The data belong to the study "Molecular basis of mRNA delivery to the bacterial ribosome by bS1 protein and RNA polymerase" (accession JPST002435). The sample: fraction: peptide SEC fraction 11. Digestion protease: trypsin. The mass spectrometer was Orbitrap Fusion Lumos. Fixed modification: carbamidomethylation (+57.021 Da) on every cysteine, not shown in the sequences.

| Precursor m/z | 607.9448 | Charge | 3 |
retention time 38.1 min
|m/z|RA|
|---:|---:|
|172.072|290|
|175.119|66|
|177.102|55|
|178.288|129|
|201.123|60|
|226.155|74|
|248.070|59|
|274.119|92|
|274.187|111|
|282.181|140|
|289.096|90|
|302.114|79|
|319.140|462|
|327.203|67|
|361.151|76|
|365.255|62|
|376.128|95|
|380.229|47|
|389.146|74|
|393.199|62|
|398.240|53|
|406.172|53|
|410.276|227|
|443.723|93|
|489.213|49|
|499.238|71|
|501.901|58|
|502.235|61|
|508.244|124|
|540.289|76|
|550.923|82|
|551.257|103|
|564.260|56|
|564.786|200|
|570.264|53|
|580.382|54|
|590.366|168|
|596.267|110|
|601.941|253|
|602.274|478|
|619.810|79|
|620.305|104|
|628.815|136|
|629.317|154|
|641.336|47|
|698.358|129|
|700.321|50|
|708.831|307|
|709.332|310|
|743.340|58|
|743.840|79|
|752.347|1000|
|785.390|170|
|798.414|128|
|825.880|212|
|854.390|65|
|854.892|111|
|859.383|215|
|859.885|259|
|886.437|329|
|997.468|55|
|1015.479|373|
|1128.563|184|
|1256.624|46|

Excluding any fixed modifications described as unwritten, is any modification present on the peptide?
No modification to report.

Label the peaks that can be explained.
b2+: 172.072
y1+: 175.119
int. SC: 248.070
y2+: 274.187
int. CQ: 289.096
b3-NH3+: 302.114
b3+: 319.140
int. SCQ: 376.128
b4-NH3+: 389.146
y7++: 393.199
b4+: 406.172
y8++: 443.723
int. SCQI: 489.213
y9-H2O++: 499.238
y13+++: 501.901
y13+++ isotope: 502.235
y9++: 508.244
y4+: 540.289
y14+++: 550.923
y14+++ isotope: 551.257
y10++: 564.786
precursor-H2O+++: 601.941
precursor-NH3+++: 602.274
y11-H2O++: 619.810
y11-NH3++: 620.305
y11++: 628.815
y11++ isotope: 629.317
y5+: 641.336
y6+: 698.358
y12-NH3++: 700.321
y12++: 708.831
y12++ isotope: 709.332
y13-H2O++: 743.340
y13-NH3++: 743.840
y13++: 752.347
y7+: 785.390
y14++: 825.880
y15++: 854.390
y15++ isotope: 854.892
y8+: 886.437
y9-H2O+: 997.468
y9+: 1015.479
y10+: 1128.563
y11+: 1256.624

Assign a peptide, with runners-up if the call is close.
NGFSCQIETSGTHEVR (prob. 0.99)